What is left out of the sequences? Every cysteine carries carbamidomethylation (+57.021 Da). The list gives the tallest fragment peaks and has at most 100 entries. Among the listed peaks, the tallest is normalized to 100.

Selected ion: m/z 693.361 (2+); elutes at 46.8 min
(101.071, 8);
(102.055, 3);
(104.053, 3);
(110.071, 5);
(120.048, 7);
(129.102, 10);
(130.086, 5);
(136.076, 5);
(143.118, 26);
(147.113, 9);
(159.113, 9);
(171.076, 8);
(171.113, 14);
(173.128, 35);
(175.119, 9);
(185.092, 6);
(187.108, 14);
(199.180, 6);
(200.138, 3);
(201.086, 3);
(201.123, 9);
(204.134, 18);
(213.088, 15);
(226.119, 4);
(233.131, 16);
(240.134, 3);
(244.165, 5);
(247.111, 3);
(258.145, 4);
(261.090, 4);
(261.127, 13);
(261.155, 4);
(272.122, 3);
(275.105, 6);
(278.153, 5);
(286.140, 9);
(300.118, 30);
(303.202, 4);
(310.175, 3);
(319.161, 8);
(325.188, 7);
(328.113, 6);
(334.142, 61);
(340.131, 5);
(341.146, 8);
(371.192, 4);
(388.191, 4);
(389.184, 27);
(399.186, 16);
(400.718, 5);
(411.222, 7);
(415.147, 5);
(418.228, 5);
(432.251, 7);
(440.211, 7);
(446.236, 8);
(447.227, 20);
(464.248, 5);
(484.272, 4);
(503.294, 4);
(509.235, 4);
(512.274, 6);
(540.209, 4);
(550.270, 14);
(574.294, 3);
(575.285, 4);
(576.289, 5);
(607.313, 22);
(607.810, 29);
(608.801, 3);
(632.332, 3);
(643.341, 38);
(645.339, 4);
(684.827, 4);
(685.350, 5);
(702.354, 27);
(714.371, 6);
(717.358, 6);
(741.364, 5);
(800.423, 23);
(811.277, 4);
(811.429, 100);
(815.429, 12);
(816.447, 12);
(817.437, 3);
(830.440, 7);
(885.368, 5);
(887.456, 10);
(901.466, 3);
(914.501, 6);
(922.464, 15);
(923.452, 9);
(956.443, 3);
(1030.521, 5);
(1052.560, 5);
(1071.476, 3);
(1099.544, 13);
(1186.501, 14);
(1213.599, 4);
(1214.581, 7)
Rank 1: SVM(ox)LQPAPQDVGK [confident]
Modified residues: oxidation on M3
Chemical formula: C59H100N16O20S
Monoisotopic mass: 1384.7021 Da
Intensity explained: 37%
Bond coverage: 10 of 12
Precursor neutral mass: 1384.707 Da
Specificity: one end was not made by the enzyme
Order not shown by the fragments: S1-V2, P8-Q9
Assignments: immonium Q 101.071, immonium M 104.053, y1-H2O 129.102, y1-NH3 130.086, y1 147.113, a2 159.113, b2 187.108, y2 204.134, internal-DVG 272.122, y3 303.202, b3 334.142, internal-PQD 341.146, internal-M(ox)LQ 389.184, y4 418.228, internal-PQDV 440.211, b4 447.227, internal-PAPQD 509.235, b5 575.285, y6 643.341, y7 714.371, y8 811.429, y9-NH3 922.464

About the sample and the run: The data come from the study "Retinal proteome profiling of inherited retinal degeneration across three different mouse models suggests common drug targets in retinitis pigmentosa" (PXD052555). Sample from Mus musculus. Sample conditions: material: retina; genotype: Pde6b rd10 homozygous; health: retinitis pigmentosa model; time: postnatal day 38; setting: dark rearing to postnatal day 28, then cyclic light rearing for 9 days; sex: male. Enzyme used for proteolysis: trypsin. Peptides were fragmented with HCD and the spectra were recorded on Q Exactive.